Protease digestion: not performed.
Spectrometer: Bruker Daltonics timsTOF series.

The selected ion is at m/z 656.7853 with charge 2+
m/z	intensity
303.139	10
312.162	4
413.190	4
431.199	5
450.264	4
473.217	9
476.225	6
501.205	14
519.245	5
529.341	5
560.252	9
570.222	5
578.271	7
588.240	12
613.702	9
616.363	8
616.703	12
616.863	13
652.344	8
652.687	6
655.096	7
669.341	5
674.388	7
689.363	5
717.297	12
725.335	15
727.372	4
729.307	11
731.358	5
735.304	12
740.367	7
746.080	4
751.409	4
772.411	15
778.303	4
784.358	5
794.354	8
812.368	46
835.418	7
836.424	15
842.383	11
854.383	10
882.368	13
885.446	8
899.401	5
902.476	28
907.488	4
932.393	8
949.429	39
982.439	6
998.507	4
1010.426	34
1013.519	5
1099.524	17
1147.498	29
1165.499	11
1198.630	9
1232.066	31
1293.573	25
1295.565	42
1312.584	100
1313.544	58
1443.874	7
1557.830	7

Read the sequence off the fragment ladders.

A neutral mass of 1311.556 Da follows from the precursor at m/z 656.7853 with charge 2+.

y ions: C-terminus first, starting mass water plus a proton (19.018):
y2 303.139: +284.121 = a gap that could be F + H
y3 431.199: +128.060 = Q
y4 578.271: +147.072 = F
y5 725.335: +147.064 = F
y6 812.368: +87.033 = S
y7 949.429: +137.061 = H
Subtract the last y ion from the whole peptide (MH+): 363.13 = an unassigned stretch

b-ion series, N-terminus onward, starting at 1.007 (a proton):
b(n) 501.205: +500.198 = an unassigned stretch
b(n) 588.240: +87.035 = S
b(n) 735.304: +147.064 = F
b(n) 882.368: +147.064 = F
b(n) 1010.426: +128.058 = Q
b(n) 1147.498: +137.072 = H
From the last b ion to the whole peptide (MH+ - H2O): 147.05 = F

These singly charged ions give only part of the sequence: [363.13 Da]HSFFQHF.

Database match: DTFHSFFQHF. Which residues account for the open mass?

363.13: DTF, 363.143 by calculation
Whole peptide: calculated 1311.567 Da, measured 1311.556.

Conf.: 0.99
Annotation: 303.139 y2 | 431.199 y3 | 578.271 y4 | 725.335 y5 | 812.368 y6 | 949.429 y7 | 501.205 b4 | 588.240 b5 | 735.304 b6 | 882.368 b7 | 1010.426 b8 | 1147.498 b9 | 413.190 y3-H2O | 560.252 y4-H2O | 794.354 y6-H2O | 932.393 y7-NH3 | 570.222 b5-H2O | 717.297 b6-H2O | 473.217 a4 | 854.383 a7 | 982.439 a8